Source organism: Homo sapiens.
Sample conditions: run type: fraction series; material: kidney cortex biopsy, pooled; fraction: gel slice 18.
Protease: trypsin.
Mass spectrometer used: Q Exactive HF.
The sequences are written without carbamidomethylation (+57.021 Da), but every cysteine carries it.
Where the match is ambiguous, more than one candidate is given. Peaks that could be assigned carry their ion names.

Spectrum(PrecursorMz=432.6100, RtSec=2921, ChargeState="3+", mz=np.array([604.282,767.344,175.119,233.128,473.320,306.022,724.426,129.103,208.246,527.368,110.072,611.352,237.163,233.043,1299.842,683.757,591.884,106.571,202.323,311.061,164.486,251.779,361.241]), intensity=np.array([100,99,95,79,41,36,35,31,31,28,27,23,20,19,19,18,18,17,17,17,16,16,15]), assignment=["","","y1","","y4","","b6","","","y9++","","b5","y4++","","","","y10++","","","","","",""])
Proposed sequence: (+42.01)-AELRVLVAVKR
How sure: very strong, 99%
Molecular formula: C58H106N18O15; Calculated monoisotopic mass: 1294.8085 Da; Mass error: -0.3 ppm; Share of listed intensity explained: 32%; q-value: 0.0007; Source protein: Electron transfer flavoprotein subunit beta (ETFB, P38117); Location: 2-12; Organism: Homo sapiens; Measured neutral mass: 1294.808 Da